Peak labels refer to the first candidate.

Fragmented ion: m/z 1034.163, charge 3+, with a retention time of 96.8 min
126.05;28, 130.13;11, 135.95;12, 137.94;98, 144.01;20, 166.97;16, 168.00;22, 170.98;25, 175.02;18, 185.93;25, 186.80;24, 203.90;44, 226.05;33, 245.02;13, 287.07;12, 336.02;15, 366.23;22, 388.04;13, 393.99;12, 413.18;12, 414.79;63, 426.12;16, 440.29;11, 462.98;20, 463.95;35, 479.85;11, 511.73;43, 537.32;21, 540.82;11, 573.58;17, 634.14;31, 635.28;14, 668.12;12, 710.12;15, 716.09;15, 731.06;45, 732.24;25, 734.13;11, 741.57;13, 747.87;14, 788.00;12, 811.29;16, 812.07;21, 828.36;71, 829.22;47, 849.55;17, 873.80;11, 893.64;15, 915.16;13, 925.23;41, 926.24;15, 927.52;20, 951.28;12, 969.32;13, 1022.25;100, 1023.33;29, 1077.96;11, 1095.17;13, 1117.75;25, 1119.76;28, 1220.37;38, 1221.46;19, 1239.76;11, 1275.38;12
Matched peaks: {"175.02": "y1 +R", "634.14": "y5", "731.06": "y6 +P", "366.23": "y6²⁺", "828.36": "y7 +P", "414.79": "y7²⁺", "925.23": "y8 +P", "462.98": "y8²⁺", "1022.25": "y9 +P", "511.73": "y9²⁺", "1220.37": "y11 +PT", "812.07": "b15²⁺", "135.95": "imm Y", "635.28": "y5 iso1", "732.24": "y6 iso1", "829.22": "y7 iso1", "926.24": "y8 iso1", "1023.33": "y9 iso1", "1221.46": "y11 iso1"}
Match: GSVADYGNLM(ox)ENQDLLGSPTPPPPPPHQR, good
Molecular formula: C134H206N38O45S
Monoisotopic mass: 3099.4720 Da
Cleavages seen: 8 of 28
From protein: Dedicator of cytokinesis protein 1 (DOCK1, Q14185)
Protein positions: 1806-1834
Measured neutral mass: 3099.467 Da
Residues whose order the peaks leave open: G1-L15, L16-S18, P19-T20, P25-Q28

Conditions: The sample is from Homo sapiens. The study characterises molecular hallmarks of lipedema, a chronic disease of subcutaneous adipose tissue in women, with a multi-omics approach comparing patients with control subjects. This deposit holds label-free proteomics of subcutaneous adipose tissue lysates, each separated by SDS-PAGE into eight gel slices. Conditions of this sample: run type: fraction series; material: subcutaneous adipose tissue; fraction: gel slice 1. Enzyme: trypsin. The peptides were measured on Orbitrap Fusion Lumos. The fragment scans are low resolution (about ±0.5 m/z).